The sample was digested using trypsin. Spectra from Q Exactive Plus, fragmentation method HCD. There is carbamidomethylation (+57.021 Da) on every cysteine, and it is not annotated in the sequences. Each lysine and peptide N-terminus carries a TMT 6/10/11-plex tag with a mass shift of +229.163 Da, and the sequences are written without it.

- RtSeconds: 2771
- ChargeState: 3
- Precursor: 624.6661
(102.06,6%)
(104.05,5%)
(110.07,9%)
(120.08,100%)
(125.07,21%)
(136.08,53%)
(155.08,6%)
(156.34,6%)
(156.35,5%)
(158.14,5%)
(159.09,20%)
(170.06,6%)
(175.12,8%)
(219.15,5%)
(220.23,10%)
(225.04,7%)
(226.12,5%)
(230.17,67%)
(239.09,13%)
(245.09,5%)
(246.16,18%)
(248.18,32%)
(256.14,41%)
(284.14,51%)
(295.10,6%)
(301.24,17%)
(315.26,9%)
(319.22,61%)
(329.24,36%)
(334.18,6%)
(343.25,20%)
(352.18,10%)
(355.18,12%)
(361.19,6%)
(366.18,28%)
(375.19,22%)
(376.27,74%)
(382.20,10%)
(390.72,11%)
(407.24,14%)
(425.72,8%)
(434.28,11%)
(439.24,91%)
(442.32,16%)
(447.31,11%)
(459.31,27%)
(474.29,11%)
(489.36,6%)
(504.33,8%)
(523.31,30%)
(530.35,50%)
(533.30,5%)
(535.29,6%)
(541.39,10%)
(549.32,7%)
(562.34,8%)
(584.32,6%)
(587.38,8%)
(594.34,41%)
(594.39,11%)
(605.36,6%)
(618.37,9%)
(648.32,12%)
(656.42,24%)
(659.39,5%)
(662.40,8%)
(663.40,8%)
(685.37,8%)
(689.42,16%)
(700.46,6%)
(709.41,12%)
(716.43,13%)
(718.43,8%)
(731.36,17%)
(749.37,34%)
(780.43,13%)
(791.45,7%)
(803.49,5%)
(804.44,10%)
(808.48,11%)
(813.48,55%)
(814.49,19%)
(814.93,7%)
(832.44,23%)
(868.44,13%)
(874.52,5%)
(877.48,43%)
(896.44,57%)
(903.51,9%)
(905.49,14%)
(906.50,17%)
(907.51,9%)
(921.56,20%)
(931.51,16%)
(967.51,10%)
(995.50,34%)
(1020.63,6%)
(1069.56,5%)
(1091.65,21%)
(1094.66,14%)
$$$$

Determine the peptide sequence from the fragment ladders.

Precursor neutral mass is 1870.976 Da (m/z 624.6661, charge state 3+).

The y ions, taken from the C-terminus, build up from water plus a proton (19.018):
y1 376.27: +357.25 = K(+229.16)
y2 523.31: +147.04 = M(+15.99)
y4 780.43: +257.12 = a mass that would fit A + W, or E + Q
y5 877.48: +97.05 = P
Remainder from the last y ion to MH+: 994.50 = an open gap

b ions read from the N-terminal end; the starting point is a proton (1.007):
b1 329.24: +328.23 = V with the terminal +229.16
b3 533.30: +204.06 = a mass that would fit G + M(+15.99)
b4 648.32: +115.02 = D
b5 749.37: +101.05 = T
b6 896.44: +147.07 = F
b7 995.50: +99.06 = V

So far the sequence reads V<gap 204.06>DTFVP<gap 257.12>M(ox)K, with masses in place of the unread parts.

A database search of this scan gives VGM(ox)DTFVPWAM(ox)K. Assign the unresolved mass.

- GM(ox): calculated 204.057, observed 204.06
- WA: calculated 257.116, observed 257.12
Calculated mass 1870.973 Da; observed 1870.976 Da.

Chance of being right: 99%
Fragment annotation: M immonium at 104.05, F immonium at 120.08, W immonium at 159.09, intact tag at 230.17, a1 at 301.24, b1 at 329.24, PWA internal at 355.18, y1 at 376.27, y4-NH3^2+ at 382.20, y4^2+ at 390.72, y5-CH4SO^2+ at 407.24, y5^2+ at 439.24, y2-CH4SO at 459.31, y2 at 523.31, y3-CH4SO at 530.35, b3 at 533.30, b4-CH4SO at 584.32, b4 at 648.32, b5-CH4SO at 685.37, y4-CH4SO at 716.43, b5-H2O at 731.36, b5 at 749.37, y4 at 780.43, y5-CH4SO at 813.48, b6-CH4SO at 832.44, a6 at 868.44, y5 at 877.48, b6 at 896.44, b7-CH4SO at 931.51, a7 at 967.51, b7 at 995.50
Further peaks fit a co-eluting peptide: VLVDFAK (2+, m/z 625.40): b2 at 442.32, y2 at 447.31, b3 at 541.39, b4 at 656.42, y4 at 709.41, y5 at 808.48, b6 at 874.52, y6 at 921.56